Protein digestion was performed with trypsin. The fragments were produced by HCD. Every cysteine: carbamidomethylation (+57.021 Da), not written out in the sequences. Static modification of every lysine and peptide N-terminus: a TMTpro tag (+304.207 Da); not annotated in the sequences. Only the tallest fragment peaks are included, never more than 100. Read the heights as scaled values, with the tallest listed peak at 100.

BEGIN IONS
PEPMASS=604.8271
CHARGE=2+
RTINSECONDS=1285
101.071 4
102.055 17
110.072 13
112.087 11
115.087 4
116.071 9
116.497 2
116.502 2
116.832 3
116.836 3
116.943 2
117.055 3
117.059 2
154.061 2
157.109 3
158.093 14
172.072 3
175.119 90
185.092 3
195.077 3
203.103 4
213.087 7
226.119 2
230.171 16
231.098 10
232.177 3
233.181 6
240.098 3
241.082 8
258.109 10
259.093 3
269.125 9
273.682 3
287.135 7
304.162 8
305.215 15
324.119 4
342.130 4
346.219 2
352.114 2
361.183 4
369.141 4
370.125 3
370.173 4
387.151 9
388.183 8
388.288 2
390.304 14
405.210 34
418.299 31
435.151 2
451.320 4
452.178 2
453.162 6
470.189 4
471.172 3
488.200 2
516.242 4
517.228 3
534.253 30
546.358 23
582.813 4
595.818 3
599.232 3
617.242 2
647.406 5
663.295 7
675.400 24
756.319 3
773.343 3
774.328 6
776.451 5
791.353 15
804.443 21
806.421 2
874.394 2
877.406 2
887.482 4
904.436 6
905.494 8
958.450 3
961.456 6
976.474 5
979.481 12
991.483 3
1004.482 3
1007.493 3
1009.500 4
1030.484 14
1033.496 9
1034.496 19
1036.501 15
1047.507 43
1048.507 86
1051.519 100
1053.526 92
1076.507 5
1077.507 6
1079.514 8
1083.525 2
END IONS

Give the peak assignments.
175.119 [y(1) +R], 304.162 [y(2) +E], 405.210 [y(3) +T], 534.253 [y(4) +E], 663.295 [y(5) +E], 791.353 [y(6) +Q], 418.299 [b(1) +I], 546.358 [b(2) +Q], 675.400 [b(3) +E], 804.443 [b(4) +E], 905.494 [b(5) +T], 157.109 [y(1)-H2O], 158.093 [y(1)-NH3], 287.135 [y(2)-NH3], 388.183 [y(3)-NH3], 516.242 [y(4)-H2O], 517.228 [y(4)-NH3], 773.343 [y(6)-H2O], 774.328 [y(6)-NH3], 887.482 [b(5)-H2O], 390.304 [a(1)], 647.406 [a(3)], 776.451 [a(4)], 595.818 [precursor-H2O(2+)], 369.141 [QEE-H2O internal], 387.151 [QEE internal], 488.200 [QEET internal], 101.071 [imm Q], 102.055 [imm E], 112.087 [imm R-NH3], 305.215 [whole tag]

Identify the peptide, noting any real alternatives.
  IQEETER - very high

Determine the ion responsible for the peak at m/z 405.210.
m/z 405.210 is y(3): the last 3 residues (TER), charge 1+.

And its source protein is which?
V-type proton ATPase 116 kDa subunit a 3 (TCIRG1, Q13488, Homo sapiens), residues 97 to 103.

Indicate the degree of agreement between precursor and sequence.
The computed m/z is 604.8257; the error is therefore +2.3 ppm.

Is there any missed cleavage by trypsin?
No site was missed.